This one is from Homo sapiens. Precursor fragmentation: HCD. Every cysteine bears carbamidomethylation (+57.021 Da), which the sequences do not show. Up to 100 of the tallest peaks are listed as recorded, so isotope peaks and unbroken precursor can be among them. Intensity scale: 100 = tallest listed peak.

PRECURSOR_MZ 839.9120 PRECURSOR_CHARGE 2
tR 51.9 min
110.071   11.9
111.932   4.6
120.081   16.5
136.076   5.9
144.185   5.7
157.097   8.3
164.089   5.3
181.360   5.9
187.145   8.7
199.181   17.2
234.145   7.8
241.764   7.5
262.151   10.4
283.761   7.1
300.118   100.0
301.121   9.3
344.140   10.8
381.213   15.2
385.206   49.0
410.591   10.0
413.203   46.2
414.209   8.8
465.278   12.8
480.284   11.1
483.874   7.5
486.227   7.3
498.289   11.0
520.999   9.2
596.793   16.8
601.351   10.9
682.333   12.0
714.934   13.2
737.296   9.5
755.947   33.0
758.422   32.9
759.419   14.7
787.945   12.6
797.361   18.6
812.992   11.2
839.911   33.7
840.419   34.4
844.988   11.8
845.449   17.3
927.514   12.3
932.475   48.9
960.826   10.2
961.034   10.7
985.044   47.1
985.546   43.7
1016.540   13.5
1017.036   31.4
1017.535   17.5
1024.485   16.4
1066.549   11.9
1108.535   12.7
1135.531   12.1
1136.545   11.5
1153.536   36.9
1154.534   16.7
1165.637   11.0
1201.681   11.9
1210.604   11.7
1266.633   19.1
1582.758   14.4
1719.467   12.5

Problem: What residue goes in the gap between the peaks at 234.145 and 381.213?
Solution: The two peaks differ by 147.068; this matches phenylalanine (F), residue mass 147.068.

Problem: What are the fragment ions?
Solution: [(300.118, "b3"), (385.206, "a4"), (413.203, "b4"), (1153.536, "y10"), (840.419, "precursor^2+ isotope"), (839.911, "precursor^2+"), (1266.633, "y11"), (797.361, "y7"), (1154.534, "y10 isotope"), (120.081, "imm(F)"), (1024.485, "y9"), (381.213, "y3"), (1135.531, "y10-H2O"), (682.333, "y6"), (480.284, "y4"), (301.121, "b3 isotope"), (414.209, "b4 isotope"), (157.097, "a2"), (234.145, "y2")]

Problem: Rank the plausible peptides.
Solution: PSDLLENLDDSVFSK (very strong, 99%)

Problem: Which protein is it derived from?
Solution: Male-specific lethal 1 homolog (MSL1, Q68DK7), residues 491 to 505.

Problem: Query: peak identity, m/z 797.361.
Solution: For m/z 797.361, the assignment is y7: the last 7 residues (DDSVFSK), charge 1+.

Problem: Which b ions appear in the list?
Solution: b3 and b4.